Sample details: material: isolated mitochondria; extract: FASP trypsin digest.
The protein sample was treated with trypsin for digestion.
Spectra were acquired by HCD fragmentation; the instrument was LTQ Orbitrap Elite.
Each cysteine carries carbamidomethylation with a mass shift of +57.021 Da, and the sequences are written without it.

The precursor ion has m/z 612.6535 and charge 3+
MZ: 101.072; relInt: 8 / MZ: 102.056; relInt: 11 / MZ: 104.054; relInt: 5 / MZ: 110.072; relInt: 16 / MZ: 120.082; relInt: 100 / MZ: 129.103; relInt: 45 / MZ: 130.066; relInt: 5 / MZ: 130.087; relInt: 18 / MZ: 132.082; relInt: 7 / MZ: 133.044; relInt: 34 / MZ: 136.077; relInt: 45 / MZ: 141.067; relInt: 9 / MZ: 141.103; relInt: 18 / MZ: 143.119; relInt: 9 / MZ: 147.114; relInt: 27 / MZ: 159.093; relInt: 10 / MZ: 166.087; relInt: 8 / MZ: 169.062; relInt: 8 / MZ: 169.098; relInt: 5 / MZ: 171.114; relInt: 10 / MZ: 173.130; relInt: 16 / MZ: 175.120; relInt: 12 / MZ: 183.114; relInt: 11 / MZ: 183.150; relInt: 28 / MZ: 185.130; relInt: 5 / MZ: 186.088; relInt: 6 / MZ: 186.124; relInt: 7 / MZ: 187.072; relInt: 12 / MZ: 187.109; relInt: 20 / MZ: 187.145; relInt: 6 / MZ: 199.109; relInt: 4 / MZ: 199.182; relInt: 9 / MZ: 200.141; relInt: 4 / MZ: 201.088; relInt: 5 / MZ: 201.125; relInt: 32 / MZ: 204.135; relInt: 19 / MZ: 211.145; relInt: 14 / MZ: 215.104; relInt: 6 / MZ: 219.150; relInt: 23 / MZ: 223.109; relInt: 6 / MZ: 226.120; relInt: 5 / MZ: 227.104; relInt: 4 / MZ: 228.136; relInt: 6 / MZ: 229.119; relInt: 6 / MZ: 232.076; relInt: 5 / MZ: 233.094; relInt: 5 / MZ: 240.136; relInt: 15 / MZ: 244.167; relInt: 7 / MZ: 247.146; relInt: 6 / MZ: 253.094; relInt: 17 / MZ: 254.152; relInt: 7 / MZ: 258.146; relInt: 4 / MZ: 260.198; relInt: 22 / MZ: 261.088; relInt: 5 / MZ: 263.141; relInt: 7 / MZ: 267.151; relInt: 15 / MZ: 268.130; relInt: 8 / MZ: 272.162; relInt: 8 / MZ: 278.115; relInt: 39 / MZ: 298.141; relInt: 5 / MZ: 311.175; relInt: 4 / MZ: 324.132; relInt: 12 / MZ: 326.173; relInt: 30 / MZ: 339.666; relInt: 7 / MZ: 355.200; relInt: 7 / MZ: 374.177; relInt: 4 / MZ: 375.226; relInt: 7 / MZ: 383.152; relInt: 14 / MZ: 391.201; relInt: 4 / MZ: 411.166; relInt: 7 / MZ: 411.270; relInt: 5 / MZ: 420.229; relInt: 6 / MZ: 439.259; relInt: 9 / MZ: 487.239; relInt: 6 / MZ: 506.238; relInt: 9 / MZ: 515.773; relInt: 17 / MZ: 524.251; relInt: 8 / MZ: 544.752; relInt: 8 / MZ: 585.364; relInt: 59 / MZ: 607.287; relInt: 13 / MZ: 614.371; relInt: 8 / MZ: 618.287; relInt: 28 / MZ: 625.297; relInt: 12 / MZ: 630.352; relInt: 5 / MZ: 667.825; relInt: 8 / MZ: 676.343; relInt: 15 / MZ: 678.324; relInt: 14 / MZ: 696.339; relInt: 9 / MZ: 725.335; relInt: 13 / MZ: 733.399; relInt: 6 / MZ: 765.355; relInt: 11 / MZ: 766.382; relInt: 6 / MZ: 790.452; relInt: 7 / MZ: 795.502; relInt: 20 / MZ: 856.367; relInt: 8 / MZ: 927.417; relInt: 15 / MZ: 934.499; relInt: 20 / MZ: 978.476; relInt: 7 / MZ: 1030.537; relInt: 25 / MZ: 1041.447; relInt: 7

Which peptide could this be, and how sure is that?
DHASLTACANPIPLDLK
Posterior probability: 0.99

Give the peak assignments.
{"110.072": "immonium H", "129.103": "y1-18", "130.087": "y1-17", "133.044": "immonium C(cam)", "147.114": "y1", "253.094": "b2", "254.152": "int(ASL-18)", "260.198": "y2", "272.162": "int(ASL)", "324.132": "b3", "326.173": "int(PLD)", "339.666": "b7-18(2+)", "375.226": "y3", "411.166": "b4", "439.259": "int(IPLD)", "506.238": "b5-18", "524.251": "b5", "585.364": "y5", "607.287": "b6-18", "625.297": "b6", "678.324": "b7-18", "696.339": "b7", "795.502": "y7", "856.367": "b8", "1041.447": "b10"}

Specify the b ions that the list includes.
b2, b3, b4, b5, b6, b7, b8 and b10.

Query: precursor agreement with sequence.
The m/z calculates to 612.6489, so the error is +7.6 ppm.

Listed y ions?
y1, y2, y3, y5 and y7.